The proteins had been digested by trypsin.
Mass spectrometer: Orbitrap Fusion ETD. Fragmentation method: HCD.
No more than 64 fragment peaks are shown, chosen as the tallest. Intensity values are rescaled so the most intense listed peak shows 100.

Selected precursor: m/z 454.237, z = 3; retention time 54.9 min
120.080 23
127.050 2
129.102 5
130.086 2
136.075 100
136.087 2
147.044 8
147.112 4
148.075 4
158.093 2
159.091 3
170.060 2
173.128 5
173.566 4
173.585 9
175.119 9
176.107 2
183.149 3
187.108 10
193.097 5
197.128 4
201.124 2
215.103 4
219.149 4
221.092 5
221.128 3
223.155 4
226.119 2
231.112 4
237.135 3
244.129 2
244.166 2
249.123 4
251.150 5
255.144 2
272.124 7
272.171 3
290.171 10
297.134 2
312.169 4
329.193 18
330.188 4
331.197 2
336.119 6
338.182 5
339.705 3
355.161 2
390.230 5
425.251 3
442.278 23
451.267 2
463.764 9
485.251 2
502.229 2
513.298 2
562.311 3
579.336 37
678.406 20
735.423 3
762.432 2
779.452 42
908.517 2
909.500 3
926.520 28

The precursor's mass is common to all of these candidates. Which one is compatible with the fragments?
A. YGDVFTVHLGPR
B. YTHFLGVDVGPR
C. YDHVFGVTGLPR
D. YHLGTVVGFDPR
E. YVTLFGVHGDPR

Candidate A: YGDVFTVHLGPR. Count the b and y ions that match: 15 for A, 3 for B, 3 for C, 2 for D and 2 for E.

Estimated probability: 99%
Interpreted peaks: 175.12 (y1 +R); 272.17 (y2 +P); 329.19 (y3 +G); 442.28 (y4 +L); 579.34 (y5 +H); 290.17 (y5^2); 678.41 (y6 +V); 339.71 (y6^2); 779.45 (y7 +T); 390.23 (y7^2); 926.52 (y8 +F); 463.76 (y8^2); 513.30 (y9^2 +V); 221.09 (b2 +YG); 336.12 (b3 +D); 158.09 (y1-NH3); 255.14 (y2-NH3); 312.17 (y3-NH3); 425.25 (y4-NH3); 562.31 (y5-NH3); 762.43 (y7-NH3); 908.52 (y8-H2O); 909.50 (y8-NH3); 193.10 (a2); 173.13 (internal-TV-CO); 187.11 (internal-DV-CO); 201.12 (internal-TV); 215.10 (internal-DV); 221.13 (internal-FT-CO); 223.16 (internal-HL-CO); 231.11 (internal-FT-H2O); 237.14 (internal-VH); 249.12 (internal-FT); 251.15 (internal-HL); 272.12 (internal-GDV); 338.18 (internal-TVH); 451.27 (internal-TVHL); 485.25 (internal-FTVH); 120.08 (Imm-F); 136.08 (Imm-Y)